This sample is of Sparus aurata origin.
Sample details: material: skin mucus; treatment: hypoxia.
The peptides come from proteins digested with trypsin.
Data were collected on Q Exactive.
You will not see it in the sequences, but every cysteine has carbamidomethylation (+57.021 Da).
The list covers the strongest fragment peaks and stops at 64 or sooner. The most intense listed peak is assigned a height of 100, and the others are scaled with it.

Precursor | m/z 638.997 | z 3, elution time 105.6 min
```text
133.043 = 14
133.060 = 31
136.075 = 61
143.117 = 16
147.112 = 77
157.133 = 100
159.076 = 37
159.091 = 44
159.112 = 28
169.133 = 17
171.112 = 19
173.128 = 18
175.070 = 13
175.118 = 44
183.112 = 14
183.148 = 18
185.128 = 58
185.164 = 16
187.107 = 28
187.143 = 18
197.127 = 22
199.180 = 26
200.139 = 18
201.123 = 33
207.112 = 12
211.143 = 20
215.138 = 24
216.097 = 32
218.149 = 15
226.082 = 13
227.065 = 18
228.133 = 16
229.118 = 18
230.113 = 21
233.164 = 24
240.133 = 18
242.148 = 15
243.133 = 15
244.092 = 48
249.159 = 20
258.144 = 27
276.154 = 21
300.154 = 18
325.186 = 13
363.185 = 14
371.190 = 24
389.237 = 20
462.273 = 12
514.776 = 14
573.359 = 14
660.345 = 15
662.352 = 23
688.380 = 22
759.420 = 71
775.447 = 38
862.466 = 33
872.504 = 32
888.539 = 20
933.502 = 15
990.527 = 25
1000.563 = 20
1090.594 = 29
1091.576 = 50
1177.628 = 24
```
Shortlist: {"DQSQLTNQQLADAIIEK": "99%"}
Modified residues: none
Chemical formula: C80H135N23O31
Intensity explained: 27%
Bond coverage: 9 of 16
Organism: Sparus aurata
Precursor neutral mass: 1913.969 Da
Stretches of unproven order: D1-Q2, S3-Q8, A13-I14
What each peak is: 147.112 [y1] | 276.154 [y2] | 389.237 [y3] | 573.359 [y5] | 688.380 [y6] | 759.420 [y7] | 872.504 [y8] | 1000.563 [y9] | 244.092 [b2] | 258.144 [y2-H2O] | 226.082 [b2-H2O] | 227.065 [b2-NH3] | 216.097 [a2] | 300.154 [internal LAD] | 371.190 [internal LADA]